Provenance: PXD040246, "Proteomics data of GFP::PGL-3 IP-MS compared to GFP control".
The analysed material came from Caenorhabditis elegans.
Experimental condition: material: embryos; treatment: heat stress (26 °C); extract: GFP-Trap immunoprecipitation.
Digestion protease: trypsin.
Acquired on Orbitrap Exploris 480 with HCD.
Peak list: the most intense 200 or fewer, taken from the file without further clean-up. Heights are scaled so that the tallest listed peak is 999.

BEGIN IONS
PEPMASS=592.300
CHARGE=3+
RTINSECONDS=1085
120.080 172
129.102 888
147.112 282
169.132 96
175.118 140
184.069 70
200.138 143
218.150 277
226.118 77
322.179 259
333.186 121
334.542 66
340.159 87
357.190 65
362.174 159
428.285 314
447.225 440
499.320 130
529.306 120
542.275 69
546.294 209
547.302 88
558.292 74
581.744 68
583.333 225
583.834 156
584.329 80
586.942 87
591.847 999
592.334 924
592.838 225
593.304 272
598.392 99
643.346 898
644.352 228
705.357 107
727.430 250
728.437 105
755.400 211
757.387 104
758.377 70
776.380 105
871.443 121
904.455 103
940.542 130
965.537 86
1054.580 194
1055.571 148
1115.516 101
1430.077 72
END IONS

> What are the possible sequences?
AKTEQFAQNNPVNGTR [confident, 99%]

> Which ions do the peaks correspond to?
imm F (120.08); y(1) (175.12); b(2) (200.14); y(6) 2+ (322.18); y(3) (333.19); y(4) (447.23); y(5) (546.29); y(5) iso1 (547.30); b(5) (558.29); y(6) (643.35); y(6) iso1 (644.35); b(6) (705.36); y(7) (757.39); b(7)-H2O (758.38); b(7) (776.38); y(8) (871.44); b(8) (904.46); b(10)-NH3 (1115.52)